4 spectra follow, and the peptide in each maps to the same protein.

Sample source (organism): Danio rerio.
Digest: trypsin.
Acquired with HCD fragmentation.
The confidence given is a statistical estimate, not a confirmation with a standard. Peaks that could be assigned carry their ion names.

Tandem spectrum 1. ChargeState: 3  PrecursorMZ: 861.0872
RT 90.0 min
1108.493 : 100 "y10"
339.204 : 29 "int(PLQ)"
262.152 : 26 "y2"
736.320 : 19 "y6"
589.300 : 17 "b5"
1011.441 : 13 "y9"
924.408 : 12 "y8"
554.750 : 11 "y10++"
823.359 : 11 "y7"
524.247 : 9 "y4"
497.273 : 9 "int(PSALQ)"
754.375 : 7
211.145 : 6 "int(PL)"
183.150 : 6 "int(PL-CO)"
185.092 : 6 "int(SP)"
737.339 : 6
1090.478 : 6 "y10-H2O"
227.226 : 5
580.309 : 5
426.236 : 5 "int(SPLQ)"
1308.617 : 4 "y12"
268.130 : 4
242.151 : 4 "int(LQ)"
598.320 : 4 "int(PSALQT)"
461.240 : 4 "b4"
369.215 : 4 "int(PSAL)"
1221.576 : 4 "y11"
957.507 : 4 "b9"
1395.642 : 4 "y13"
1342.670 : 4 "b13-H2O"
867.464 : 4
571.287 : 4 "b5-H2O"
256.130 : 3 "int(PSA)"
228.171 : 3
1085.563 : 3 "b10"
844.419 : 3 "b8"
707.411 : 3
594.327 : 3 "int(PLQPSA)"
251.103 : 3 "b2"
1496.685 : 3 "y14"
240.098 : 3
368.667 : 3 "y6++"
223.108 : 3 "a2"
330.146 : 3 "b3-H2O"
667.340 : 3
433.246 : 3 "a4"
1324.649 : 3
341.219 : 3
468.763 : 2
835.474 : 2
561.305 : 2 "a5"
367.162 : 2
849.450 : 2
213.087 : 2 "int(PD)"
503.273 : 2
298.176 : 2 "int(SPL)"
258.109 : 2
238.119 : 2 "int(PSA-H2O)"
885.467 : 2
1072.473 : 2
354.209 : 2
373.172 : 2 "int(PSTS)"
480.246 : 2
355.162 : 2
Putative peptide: YSPLQPSALQTSSLPSTSPDFDSR
Probability: 0.99

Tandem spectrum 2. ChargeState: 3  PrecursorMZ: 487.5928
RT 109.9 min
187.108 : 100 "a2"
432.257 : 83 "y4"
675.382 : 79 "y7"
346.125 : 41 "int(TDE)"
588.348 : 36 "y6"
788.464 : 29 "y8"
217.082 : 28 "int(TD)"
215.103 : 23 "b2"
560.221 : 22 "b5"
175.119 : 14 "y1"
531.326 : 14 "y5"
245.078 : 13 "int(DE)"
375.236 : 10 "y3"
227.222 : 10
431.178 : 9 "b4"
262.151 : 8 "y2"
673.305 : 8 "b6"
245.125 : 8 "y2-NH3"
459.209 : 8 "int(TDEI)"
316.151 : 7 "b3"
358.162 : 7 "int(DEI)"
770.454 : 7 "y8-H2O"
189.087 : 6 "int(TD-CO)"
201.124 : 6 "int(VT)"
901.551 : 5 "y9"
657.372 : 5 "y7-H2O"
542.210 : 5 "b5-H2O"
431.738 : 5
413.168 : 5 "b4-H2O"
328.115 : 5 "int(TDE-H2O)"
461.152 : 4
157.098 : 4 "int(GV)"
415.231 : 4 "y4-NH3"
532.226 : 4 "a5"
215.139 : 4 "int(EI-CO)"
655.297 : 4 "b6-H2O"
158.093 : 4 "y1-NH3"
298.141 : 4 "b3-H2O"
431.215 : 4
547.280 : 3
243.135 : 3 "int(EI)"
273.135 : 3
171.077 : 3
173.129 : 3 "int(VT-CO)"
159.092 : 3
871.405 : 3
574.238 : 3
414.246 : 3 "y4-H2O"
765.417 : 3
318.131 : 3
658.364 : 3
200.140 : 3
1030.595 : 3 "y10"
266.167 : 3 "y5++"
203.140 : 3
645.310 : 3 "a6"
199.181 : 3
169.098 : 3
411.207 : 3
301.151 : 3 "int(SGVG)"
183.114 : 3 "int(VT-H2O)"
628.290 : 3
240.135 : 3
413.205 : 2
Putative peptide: DVTDEILSGVGLSR
Probability: 0.99

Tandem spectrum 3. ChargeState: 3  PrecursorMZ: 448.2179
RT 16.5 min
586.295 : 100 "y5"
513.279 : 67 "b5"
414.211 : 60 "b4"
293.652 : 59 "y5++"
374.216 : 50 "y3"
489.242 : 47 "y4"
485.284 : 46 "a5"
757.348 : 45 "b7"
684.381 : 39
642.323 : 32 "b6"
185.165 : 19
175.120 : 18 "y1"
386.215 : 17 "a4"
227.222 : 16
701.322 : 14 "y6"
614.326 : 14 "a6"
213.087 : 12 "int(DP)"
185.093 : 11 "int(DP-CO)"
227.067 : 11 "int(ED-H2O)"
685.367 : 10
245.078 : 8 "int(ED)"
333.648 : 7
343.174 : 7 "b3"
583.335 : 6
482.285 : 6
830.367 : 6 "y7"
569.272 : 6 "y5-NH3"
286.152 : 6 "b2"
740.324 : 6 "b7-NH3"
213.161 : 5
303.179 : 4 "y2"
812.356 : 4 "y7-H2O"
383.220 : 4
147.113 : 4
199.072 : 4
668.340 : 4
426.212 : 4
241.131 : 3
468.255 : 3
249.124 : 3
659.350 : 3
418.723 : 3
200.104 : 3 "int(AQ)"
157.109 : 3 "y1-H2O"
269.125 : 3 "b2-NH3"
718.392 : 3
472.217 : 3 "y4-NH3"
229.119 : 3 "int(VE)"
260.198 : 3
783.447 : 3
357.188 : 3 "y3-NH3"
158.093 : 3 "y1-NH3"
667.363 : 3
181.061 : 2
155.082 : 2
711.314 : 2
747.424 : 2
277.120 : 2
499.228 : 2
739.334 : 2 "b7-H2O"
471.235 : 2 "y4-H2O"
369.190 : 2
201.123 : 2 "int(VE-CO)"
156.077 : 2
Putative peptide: REGAVEDPDAQR
Probability: 0.99
Looks chimeric with: LVTTVAHR/2 at m/z 448.77, with b2 = 213.16, y4 = 482.29, y5 = 583.34, y6 = 684.38, y7 = 783.45

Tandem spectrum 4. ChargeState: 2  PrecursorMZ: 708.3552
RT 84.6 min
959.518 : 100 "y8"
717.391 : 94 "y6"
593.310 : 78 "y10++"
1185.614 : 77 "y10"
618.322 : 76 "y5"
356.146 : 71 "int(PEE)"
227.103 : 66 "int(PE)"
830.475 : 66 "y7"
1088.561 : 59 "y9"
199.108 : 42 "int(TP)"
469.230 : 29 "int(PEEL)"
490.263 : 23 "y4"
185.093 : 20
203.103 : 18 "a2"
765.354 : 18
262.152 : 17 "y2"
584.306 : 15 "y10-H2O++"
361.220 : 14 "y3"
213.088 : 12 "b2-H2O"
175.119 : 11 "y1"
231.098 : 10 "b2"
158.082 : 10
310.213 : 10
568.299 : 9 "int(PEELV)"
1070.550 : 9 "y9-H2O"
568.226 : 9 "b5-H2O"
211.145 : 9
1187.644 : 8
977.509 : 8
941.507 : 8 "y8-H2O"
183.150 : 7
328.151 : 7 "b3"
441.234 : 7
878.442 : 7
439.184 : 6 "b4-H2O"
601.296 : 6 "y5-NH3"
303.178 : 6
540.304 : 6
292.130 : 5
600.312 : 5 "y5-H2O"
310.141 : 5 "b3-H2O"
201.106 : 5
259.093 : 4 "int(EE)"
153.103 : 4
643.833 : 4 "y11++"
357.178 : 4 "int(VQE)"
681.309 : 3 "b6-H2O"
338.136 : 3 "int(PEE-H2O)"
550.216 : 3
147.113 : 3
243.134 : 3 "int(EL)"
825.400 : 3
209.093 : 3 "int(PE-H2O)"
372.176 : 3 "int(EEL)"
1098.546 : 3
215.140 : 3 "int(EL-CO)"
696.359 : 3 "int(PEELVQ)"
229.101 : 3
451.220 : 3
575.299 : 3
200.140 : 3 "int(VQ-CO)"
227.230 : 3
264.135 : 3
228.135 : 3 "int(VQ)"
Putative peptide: ETPEELVQEVSR
Probability: 0.99

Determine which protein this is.
Eukaryotic translation initiation factor 4 gamma 3 isoform X1 (eif4g3b, A0AC58IL91).